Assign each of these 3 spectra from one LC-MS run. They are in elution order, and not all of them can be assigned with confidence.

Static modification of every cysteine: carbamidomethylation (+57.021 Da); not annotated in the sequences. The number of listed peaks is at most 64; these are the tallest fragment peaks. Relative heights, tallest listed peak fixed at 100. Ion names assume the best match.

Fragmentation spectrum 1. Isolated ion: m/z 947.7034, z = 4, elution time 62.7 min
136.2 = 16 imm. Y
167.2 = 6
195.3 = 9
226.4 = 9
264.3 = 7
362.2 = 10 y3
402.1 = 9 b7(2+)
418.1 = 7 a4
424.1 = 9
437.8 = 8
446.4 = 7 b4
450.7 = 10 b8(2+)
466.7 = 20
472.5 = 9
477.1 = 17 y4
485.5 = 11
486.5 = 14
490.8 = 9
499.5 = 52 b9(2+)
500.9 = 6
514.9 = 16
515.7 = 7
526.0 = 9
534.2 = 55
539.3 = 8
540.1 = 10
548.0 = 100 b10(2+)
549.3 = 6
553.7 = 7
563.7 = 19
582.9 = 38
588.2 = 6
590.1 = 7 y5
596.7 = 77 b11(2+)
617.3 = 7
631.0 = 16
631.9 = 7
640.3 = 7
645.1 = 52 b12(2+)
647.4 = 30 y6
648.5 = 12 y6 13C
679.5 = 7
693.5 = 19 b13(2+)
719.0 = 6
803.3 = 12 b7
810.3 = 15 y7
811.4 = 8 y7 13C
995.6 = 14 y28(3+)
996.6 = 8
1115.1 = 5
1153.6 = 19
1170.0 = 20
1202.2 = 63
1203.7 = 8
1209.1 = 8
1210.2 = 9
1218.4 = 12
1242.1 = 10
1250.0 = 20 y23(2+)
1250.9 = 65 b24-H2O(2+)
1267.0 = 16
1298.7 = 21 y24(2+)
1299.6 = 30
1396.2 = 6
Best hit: YGPQYGHPPPPPPPPDYGPHADSPVLM[Oxidation]VYGLDQSK as its M+1 isotope (prob. 0.55)
Precursor neutral mass: 3786.784 Da (M+1 peak)

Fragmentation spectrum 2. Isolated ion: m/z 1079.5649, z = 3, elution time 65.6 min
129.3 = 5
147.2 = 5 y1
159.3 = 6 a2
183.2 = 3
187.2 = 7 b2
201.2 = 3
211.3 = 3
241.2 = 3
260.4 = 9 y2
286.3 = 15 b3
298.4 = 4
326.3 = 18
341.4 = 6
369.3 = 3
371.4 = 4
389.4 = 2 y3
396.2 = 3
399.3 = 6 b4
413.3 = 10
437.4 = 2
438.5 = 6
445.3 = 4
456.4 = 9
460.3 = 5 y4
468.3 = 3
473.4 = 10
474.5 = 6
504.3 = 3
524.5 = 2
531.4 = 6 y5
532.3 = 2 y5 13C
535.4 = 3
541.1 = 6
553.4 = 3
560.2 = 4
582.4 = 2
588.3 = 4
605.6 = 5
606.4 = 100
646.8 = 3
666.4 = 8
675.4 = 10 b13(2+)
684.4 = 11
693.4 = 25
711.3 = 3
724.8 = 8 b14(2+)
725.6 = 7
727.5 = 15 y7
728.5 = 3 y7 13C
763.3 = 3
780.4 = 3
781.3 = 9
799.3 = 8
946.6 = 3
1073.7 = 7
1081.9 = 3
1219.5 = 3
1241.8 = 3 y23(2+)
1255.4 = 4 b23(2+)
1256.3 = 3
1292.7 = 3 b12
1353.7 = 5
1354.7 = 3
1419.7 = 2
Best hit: SVVLMSHLGRPDGVPMPDKYSLEPVAAELK as its M+1 isotope (prob. 0.85)
Protein's organism: Mus musculus
Precursor neutral mass: 3235.673 Da (M+1 peak)
Residues the ladder does not order: S1-V2, M5-H7, L8-D12, P15-E23, P24-V25

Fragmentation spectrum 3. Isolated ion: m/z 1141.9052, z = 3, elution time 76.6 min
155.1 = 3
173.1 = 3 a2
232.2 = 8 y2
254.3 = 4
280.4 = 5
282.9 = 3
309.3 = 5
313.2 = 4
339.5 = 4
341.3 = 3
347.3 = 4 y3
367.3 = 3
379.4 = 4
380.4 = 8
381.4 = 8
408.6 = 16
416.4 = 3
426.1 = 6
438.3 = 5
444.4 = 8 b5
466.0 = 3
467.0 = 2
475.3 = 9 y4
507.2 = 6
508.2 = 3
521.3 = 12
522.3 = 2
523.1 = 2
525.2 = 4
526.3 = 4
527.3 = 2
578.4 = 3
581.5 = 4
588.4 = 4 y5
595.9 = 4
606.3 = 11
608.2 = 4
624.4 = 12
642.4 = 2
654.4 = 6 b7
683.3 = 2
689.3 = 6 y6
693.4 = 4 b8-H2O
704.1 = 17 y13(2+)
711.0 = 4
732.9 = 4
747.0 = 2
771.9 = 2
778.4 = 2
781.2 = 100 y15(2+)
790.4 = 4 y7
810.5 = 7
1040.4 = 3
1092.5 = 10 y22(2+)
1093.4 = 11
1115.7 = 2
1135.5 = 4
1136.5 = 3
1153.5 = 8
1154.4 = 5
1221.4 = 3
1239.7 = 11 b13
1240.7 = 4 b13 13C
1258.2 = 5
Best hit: SLDGAPIGVVDQSPPGEGSVPGPGVISYTTIQDGR as its M+1 isotope (prob. 0.30); alternatively SLDGAPIGVVDQ[Deamidated]SPPGEGSVPGPGVISYTTIQDGR (prob. 0.20)
Precursor neutral mass: 3422.694 Da (M+1 peak)

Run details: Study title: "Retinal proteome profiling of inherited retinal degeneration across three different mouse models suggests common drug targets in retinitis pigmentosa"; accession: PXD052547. This one is from Mus musculus. The study profiles the retinal proteome of three inherited retinal degeneration mouse models (rd10, RhoP23H/WT and Rpe65 knockout) against age- and sex-matched wild-type mice to find shared disease pathways and drug targets in retinitis pigmentosa. Cohorts were raised at two institutions and measured in three facilities with data-dependent or data-independent acquisition. The runs here are P23H heterozygous retinas from one data-dependent acquisition cohort. Cleaved with trypsin. The fragmentation method was HCD, and the measurements were made on Orbitrap Fusion Lumos. Fragment m/z values are accurate only to about 0.5.